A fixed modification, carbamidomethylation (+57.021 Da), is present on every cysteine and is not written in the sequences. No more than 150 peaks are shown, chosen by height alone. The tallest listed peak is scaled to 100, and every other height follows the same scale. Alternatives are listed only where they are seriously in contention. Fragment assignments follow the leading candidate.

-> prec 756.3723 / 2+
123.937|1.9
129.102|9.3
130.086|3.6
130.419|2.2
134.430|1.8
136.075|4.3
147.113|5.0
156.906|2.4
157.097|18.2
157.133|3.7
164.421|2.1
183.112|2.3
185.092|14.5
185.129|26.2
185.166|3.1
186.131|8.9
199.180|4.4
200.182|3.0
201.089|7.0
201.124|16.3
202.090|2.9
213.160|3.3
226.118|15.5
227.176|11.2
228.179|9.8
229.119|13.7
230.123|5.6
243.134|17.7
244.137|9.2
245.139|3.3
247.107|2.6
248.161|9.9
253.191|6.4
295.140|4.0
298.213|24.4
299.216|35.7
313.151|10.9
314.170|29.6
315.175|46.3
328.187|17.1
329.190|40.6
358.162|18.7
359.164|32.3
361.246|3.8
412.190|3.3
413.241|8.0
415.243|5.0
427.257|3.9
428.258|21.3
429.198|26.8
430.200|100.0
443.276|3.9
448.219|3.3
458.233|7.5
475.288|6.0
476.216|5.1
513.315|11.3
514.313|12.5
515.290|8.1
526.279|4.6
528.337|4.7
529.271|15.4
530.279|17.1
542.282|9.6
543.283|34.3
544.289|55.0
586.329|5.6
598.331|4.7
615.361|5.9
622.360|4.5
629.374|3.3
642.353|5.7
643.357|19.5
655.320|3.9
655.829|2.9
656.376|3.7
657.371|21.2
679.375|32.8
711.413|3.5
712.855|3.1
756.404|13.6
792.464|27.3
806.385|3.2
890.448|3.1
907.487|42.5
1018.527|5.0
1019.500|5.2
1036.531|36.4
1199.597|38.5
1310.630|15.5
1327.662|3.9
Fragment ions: y_1-H2O at 129.102 | y_1-NH3 at 130.086 | imm(Y) at 136.075 | y_1 at 147.113 | a_2 at 157.097 | b_2 at 185.092 | y_2 at 248.161 | b_3-H2O at 295.140 | b_3 at 313.151 | int EN(deam)L at 358.162 | y_3 at 361.246 | a_4 at 448.219 | y_4 at 475.288 | b_4 at 476.216 | y_5 at 622.360 | y_11-H2O 2+ at 655.320 | y_6 at 679.375 | y_12 2+ at 712.855 | y_7 at 792.464 | y_8-NH3 at 890.448 | y_8 at 907.487 | y_9-H2O at 1018.527 | y_9-NH3 at 1019.500 | y_9 at 1036.531 | y_10 at 1199.597 | y_11-NH3 at 1310.630 | y_11 at 1327.662
Best candidate: SPQYEN(deam)LGFNLTK, probability 0.99
Modifications: deamidation on N6 | Theoretical neutral mass: 1510.7304 Da | Error: -0.2 ppm | Matched intensity: 28% | Cleavages seen: 12 of 12 | From protein: Cytosolic purine 5'-nucleotidase isoform X1 (LOC113497953, A0A7E5VZ43) | Location: 116-128 | Neutral mass: 1510.730 Da | Order not fixed by the main ion series: none

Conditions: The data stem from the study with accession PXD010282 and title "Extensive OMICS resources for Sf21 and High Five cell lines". The study covers Spodoptera frugiperda and Trichoplusia ni. The sample: strain: High Five; material: cells; extract: tryptic peptides, high pH reversed-phase prefractionated; method: MaxQuant Andromeda peak list, HCD FTMS. Enzymatic digestion was performed using trypsin. Peaks come from MaxQuant's processed lists, in which most multiply charged fragments are given as 1+.